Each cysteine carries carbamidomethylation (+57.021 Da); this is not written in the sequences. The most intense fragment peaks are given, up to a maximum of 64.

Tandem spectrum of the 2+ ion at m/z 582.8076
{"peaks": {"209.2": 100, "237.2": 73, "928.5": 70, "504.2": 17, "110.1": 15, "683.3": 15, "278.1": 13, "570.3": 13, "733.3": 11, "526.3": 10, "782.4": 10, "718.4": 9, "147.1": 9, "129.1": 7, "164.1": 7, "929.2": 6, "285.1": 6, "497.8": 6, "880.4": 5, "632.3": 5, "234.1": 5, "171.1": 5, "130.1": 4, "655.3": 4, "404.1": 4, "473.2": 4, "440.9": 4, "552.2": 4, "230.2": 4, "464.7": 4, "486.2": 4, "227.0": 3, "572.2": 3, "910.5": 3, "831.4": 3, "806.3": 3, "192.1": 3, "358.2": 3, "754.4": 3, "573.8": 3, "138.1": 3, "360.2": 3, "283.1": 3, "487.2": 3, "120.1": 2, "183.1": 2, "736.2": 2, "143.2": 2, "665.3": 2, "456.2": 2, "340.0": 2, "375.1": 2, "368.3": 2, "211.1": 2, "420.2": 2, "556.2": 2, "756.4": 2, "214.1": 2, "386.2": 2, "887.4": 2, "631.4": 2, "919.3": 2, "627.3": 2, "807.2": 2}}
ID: LGNFTKPEMK, probability 0.99
Modifications: none; Molecular formula: C52H85N13O15S; Precursor mass error: -0.2 ppm; Explained intensity: 20%; Backbone bonds with an ion: 8 of 9; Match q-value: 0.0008; Measured neutral mass: 1163.601 Da; Residues the ladder does not order: P7-E8
What each peak is: 120.1 [imm(F)], 129.1 [y1-H2O], 147.1 [y1], 171.1 [b2], 278.1 [y2], 285.1 [b3], 486.2 [y4-H2O], 497.8 [y8(2+)], 504.2 [y4], 526.3 [y9(2+)], 573.8 [precursor-H2O(2+)], 632.3 [y5], 733.3 [y6], 880.4 [y7], 887.4 [b8]

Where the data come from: The peptides come from proteins digested with trypsin. Acquired on Orbitrap Fusion Lumos. Fragment tolerance: 0.5 m/z.